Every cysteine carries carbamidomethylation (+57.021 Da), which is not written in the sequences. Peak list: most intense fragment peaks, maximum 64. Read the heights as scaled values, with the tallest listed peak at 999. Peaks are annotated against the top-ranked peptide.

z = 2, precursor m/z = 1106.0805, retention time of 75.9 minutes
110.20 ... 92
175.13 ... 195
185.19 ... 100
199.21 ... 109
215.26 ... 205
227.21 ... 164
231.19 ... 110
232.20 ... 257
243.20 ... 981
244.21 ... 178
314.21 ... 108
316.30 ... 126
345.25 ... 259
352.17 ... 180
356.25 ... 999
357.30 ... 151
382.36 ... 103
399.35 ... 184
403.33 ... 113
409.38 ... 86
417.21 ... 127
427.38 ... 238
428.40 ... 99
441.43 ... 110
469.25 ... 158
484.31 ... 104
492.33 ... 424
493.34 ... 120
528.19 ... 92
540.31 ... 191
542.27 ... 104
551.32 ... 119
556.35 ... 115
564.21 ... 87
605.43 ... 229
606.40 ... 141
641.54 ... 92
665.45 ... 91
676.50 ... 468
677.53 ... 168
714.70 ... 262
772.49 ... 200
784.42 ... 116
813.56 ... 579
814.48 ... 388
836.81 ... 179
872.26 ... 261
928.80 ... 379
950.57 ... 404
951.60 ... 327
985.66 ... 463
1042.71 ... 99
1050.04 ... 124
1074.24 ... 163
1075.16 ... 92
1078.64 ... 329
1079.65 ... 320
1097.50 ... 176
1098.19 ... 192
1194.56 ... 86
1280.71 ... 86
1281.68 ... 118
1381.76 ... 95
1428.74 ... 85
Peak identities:
175.13,y1
232.20,y2
345.25,y3
492.33,y4
605.43,y5
676.50,y6
813.56,y7
950.57,y8
1078.64,y9
1280.71,y11
714.70,y12++
872.26,y15++
928.80,y16++
243.20,b2
356.25,b3
469.25,b4
540.31,b5
784.42,b7
1381.76,b12-NH3
215.26,a2
441.43,a4
110.20,immonium H
357.30,b3 isotope
493.34,y4 isotope
677.53,y6 isotope
814.48,y7 isotope
Potential peptides:
* IELLAEDFSDKHHALFLGR [0.99]
Modified residues: none; Calculated mass: 2210.1484 Da; Matched intensity: 59%; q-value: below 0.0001; Order not fixed by the main ion series: I1-E2, E6-D7, S9-D10

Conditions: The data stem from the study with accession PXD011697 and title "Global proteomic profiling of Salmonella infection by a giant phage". Conditions of this sample: organism: Salmonella enterica serovar Typhimurium; material: cells; medium: M9CA medium with glucose. The sample was digested using trypsin. These spectra were measured on Orbitrap Fusion Lumos. Fragments were measured at unit resolution, so match them within 0.5 m/z.